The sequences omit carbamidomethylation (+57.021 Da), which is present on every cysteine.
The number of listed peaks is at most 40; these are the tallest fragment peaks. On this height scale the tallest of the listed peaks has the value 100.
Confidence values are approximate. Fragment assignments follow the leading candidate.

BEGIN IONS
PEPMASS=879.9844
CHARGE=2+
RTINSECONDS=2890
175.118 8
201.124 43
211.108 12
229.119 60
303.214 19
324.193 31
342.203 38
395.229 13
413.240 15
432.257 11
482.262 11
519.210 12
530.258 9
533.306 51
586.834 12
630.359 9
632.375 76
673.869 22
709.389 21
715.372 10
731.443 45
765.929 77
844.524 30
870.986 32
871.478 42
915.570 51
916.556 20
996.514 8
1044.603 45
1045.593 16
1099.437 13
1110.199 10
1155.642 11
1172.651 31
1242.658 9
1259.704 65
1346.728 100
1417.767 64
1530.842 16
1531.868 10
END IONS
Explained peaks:
303.214: y2
432.257: y3
533.306: y4
632.375: y5
731.443: y6
844.524: y7
915.570: y8
1044.603: y9
1172.651: y10
586.834: y10++
1259.704: y11
630.359: y11++
1346.728: y12
673.869: y12++
1417.767: y13
709.389: y13++
1530.842: y14
765.929: y14++
229.119: b2
342.203: b3
413.240: b4
715.372: b7
1155.642: y10-NH3
1242.658: y11-NH3
211.108: b2-H2O
324.193: b3-H2O
395.229: b4-H2O
482.262: b5-H2O
201.124: a2
870.986: precursor-H2O++
871.478: precursor-NH3++
Match: EVLASSQEALVVTERK (confidence 99%)
PTMs: none; Precursor error: +1.1 ppm; Intensity explained: 91%; Backbone bonds with an ion: 13 of 15; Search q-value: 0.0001; From protein: Gremlin-2 (Grem2, O88273); Organism: Mus musculus

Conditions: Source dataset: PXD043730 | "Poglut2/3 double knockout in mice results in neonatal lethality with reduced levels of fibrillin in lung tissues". Sample: Mus musculus. Cleaved with trypsin. Acquired on Q Exactive with HCD.